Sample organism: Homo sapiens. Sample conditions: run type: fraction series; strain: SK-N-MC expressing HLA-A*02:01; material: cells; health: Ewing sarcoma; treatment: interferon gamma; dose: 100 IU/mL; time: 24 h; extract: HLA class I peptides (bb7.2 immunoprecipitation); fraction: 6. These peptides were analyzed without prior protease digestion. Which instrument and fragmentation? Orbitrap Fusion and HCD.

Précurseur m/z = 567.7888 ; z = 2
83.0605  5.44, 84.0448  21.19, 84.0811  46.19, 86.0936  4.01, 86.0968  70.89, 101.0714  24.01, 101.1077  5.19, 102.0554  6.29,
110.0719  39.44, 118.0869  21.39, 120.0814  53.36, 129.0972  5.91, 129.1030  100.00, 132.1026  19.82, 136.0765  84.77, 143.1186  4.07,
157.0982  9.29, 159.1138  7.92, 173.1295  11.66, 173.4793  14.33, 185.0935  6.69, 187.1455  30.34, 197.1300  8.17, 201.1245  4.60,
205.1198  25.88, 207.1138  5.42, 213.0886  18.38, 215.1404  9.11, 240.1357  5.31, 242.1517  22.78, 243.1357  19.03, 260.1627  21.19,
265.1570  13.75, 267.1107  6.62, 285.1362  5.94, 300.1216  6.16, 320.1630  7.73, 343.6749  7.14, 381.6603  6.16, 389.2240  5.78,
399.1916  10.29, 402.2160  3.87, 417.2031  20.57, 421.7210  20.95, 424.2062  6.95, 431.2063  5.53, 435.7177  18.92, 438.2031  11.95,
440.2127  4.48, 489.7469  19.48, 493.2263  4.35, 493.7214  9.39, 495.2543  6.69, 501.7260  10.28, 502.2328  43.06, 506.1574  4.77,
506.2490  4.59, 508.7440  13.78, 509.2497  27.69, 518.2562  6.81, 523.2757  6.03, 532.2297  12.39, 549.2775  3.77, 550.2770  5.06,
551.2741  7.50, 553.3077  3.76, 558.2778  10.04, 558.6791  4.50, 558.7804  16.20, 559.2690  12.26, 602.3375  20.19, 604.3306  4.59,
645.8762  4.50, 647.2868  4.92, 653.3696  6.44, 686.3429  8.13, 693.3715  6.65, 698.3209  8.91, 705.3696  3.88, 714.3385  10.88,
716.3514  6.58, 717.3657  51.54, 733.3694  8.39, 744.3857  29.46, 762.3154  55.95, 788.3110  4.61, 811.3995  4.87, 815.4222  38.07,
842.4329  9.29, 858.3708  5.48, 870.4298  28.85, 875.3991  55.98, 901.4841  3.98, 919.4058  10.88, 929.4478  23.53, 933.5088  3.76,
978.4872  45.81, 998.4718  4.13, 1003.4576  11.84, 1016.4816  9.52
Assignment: GVYAGREHFV (99%)
Modified residues: none; Elemental formula: C52H75N15O14; Theoretical neutral mass: 1133.5618 Da; Matched intensity: 37%; Bonds covered: 7 of 9; Protein's organism: Homo sapiens; Order not fixed by the main ion series: G1-V2, G5-R6
Ions assigned:
| m/z | ion |
|---|---|
| 84.0448 | imm(E-H2O) |
| 102.0554 | imm(E) |
| 110.0719 | imm(H) |
| 118.0869 | y1 |
| 120.0814 | imm(F) |
| 129.1030 | a2 |
| 136.0765 | imm(Y) |
| 157.0982 | b2 |
| 265.1570 | y2 |
| 320.1630 | b3 |
| 402.2160 | y3 |
| 435.7177 | b8^2 |
| 489.7469 | y8^2 |
| 509.2497 | b9^2 |
| 604.3306 | b6 |
| 705.3696 | a7 |
| 733.3694 | b7 |
| 744.3857 | y6 |
| 815.4222 | y7 |
| 842.4329 | a8 |
| 870.4298 | b8 |
| 978.4872 | y8 |
Likely interfering peptide: KLM(ox)NVDPDSV, 2+, precursor 567.28. Ions: y2 205.1198, b3 389.2240, y4 417.2031, y5 532.2297, b5 602.3375, b6 717.3657, b8 929.4478, b9 1016.4816